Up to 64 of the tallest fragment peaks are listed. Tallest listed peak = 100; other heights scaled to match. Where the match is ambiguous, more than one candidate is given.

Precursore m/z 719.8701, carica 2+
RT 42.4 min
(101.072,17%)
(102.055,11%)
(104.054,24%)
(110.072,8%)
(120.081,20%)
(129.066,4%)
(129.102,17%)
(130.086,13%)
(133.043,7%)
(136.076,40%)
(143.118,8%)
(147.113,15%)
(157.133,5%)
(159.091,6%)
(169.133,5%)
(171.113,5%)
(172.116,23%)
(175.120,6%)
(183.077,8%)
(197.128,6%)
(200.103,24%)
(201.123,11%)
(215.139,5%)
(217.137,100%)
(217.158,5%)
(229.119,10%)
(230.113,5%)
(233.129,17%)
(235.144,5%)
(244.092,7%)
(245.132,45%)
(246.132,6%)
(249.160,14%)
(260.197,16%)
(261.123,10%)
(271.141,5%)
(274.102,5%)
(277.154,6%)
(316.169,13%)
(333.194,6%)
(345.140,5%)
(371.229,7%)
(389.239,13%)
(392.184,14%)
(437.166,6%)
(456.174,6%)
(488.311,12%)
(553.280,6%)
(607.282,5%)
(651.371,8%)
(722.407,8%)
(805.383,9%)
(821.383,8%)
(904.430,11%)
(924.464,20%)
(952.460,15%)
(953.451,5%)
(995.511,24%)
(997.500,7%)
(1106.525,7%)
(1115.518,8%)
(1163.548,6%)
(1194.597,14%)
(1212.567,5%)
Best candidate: MLAQASDAYVELK
Match confidence: confident, 99%
PTMs: none | Bonds covered: 10 of 12 | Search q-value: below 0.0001 | Neutral mass: 1437.726 Da | Residues the ladder does not order: M1-L2, S6-D7
Peak annotations: a2 = 217.137, b2 = 245.132, imm Y = 136.076, imm M = 104.054, internal-AQ = 200.103, y9 = 995.511, y8 = 924.464, y1-H2O = 129.102, imm Q = 101.072, y2 = 260.197, y1 = 147.113, y11 = 1194.597, internal-YVE = 392.184, b3 = 316.169, y1-NH3 = 130.086, y3 = 389.239, y4 = 488.311, internal-VE-CO = 201.123, imm E = 102.055, internal-VE = 229.119, y6 = 722.407, y5 = 651.371, y3-H2O = 371.229, y10-NH3 = 1106.525, y10-H2O^2+ = 553.280, internal-SDAY = 437.166, internal-ASDA = 345.140, internal-ASD = 274.102, internal-AQA = 271.141

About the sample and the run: Proteolysis: trypsin. The experiment used HCD for fragmentation.